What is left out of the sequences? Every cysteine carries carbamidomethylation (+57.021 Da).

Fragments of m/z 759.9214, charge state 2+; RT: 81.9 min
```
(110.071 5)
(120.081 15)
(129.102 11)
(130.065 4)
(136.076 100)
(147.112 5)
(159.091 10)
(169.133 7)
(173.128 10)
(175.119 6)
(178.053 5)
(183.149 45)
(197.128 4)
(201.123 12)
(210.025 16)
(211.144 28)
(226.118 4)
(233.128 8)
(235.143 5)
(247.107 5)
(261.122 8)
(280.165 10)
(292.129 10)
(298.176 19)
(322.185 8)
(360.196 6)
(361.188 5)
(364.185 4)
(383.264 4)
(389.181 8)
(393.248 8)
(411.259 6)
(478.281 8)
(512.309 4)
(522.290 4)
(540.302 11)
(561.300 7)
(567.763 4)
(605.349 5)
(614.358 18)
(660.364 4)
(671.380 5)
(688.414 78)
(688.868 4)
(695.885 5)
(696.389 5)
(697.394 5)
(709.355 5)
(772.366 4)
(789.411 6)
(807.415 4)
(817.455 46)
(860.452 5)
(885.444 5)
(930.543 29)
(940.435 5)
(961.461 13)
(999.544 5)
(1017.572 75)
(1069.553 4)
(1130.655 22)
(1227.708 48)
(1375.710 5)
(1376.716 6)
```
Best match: GAYPLSIEPIGVRF
Probability: 99%
Other contenders: none in contention
Mods: none; Formula: C72H111N17O19; Error: +2.7 ppm; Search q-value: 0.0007; Protein match: Ceruloplasmin (CP, P00450); Location: 469-482; Taxon: Homo sapiens; Precursor neutral mass: 1517.828 Da; Order not fixed by the main ion series: G1-A2, P9-I10, G11-V12, R13-F14
What each peak is:
imm. F 120.08
imm. Y 136.08
internal-LS-CO 173.13
internal-PL-CO 183.15
internal-LS 201.12
internal-PL 211.14
internal-YP-CO 233.13
internal-YP 261.12
internal-PLS-H2O 280.17
b3 292.13
internal-PLS 298.18
y2 322.19
a4 361.19
b4 389.18
internal-PLSI 411.26
y4 478.28
internal-PLSIE 540.30
y11-H2O(2+) 605.35
y11(2+) 614.36
y6-NH3 671.38
y6 688.41
y12(2+) 695.89
y12(2+) iso1 696.39
y7 817.46
y8 930.54
y9 1017.57
y10 1130.66
y11 1227.71

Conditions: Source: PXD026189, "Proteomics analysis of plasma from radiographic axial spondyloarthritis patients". The origin of the sample is Homo sapiens. The sample: material: depleted plasma; treatment: adalimumab; clinical group: axial spondyloarthritis, responder. Proteins were proteolysed with trypsin. The data come from Q Exactive HF.